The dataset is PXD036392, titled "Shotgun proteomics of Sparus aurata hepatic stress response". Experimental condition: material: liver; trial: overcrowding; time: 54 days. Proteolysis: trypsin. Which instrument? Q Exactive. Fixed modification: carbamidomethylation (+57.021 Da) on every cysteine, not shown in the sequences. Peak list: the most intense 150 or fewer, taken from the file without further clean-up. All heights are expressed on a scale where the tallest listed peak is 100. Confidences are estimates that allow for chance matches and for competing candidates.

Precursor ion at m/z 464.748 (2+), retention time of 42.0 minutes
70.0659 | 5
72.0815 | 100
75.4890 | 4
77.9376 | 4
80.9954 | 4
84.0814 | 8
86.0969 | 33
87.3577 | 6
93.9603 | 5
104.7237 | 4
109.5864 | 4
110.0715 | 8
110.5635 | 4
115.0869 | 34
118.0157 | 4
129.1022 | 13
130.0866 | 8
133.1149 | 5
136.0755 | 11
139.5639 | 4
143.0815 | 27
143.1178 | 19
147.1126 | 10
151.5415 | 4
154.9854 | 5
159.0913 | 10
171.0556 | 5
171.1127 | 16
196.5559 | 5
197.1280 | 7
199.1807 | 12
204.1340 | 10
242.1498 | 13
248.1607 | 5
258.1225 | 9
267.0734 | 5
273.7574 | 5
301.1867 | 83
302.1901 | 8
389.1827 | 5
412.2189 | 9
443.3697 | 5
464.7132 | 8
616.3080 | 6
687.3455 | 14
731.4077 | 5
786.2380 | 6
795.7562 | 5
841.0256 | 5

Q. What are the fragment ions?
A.
| m/z | ion |
|---|---|
| 147.1126 | y1 |
| 204.1340 | y2 |
| 301.1867 | y3 |
| 616.3080 | y5 |
| 687.3455 | y6 |
| 143.0815 | b2 |
| 242.1498 | b3 |
| 129.1022 | y1-H2O |
| 130.0866 | y1-NH3 |
| 412.2189 | y4-H2O |
| 115.0869 | a2 |
| 143.1178 | int. AV-CO |
| 171.1127 | int. AV |
| 258.1225 | int. AW |
| 70.0659 | imm(P) |
| 72.0815 | imm(V) |
| 84.0814 | imm(K-NH3) |
| 159.0913 | imm(W) |
| 302.1901 | y3 iso1 |

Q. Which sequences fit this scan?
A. AAVAWEPGK
Estimated probability: 0.99
Could also be: none